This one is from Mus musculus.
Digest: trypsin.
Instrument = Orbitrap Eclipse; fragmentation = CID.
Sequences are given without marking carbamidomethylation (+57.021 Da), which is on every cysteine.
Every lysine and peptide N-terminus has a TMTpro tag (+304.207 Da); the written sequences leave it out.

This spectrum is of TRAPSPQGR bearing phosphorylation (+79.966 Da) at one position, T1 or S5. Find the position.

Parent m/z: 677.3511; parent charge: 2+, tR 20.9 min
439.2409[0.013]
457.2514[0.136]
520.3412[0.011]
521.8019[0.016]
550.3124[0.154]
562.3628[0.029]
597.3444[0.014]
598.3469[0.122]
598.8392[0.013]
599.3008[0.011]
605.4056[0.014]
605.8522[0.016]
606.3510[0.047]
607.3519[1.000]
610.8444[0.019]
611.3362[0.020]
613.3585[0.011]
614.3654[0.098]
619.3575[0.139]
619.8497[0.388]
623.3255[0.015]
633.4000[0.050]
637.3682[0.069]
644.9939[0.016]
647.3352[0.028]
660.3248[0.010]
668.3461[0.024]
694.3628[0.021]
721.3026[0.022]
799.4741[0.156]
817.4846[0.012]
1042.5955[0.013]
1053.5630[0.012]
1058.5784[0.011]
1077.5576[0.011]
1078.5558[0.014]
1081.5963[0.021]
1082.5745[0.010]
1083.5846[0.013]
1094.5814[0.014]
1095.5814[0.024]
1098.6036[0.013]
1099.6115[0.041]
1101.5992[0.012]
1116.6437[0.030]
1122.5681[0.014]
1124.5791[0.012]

Site = S5; peptide = TRAPS[Phospho]PQGR. Putting the modification on S5 matches b2 at 562.3628, b3 at 633.4000 and y6 at 721.3026; putting it on T1 does not.

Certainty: confident
Fragment matches: y4 457.2514, y6 721.3026, b2 562.3628, b3 633.4000, b7 1122.5681, y4-H2O 439.2409, y6-H3PO4 623.3255, y7-H3PO4 694.3628, b5-H3PO4 799.4741, a3 605.4056, precursor-H2O^2 668.3461